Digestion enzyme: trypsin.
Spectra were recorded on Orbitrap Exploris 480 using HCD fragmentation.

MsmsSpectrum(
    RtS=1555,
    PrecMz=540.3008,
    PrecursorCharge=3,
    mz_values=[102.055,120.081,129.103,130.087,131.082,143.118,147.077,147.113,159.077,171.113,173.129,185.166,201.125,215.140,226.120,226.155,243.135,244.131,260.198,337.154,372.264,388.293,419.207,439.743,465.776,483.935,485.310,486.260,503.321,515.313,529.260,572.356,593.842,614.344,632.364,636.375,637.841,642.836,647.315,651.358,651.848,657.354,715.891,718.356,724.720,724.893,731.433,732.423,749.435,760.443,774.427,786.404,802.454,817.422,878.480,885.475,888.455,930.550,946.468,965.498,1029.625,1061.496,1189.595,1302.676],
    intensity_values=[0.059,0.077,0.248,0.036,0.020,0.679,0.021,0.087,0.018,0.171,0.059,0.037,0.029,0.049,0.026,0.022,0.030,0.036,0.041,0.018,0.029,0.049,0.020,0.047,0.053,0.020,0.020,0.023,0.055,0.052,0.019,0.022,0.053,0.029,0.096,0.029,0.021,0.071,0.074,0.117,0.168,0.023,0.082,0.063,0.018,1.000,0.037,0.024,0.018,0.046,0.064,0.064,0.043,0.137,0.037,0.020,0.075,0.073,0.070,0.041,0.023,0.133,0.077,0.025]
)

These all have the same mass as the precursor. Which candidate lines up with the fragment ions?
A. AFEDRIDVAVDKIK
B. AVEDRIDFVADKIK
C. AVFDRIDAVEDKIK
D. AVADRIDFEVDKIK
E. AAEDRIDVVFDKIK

Option C, AVFDRIDAVEDKIK.

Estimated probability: 99%
Marked peaks: 147.113 [y1+] | 260.198 [y2+] | 388.293 [y3+] | 503.321 [y4+] | 632.364 [y5+] | 731.433 [y6+] | 593.842 [y10++] | 651.358 [y11++] | 724.893 [y12++] | 774.427 [y13++] | 171.113 [b2+] | 817.422 [b7+] | 888.455 [b8+] | 129.103 [y1-H2O+] | 130.087 [y1-NH3+] | 485.310 [y4-H2O+] | 715.891 [y12-H2O++] | 143.118 [a2+] | 244.131 [int(DK)] | 419.207 [int(FDR)] | 486.260 [int(EDKI)] | 102.055 [imm(E)] | 120.081 [imm(F)]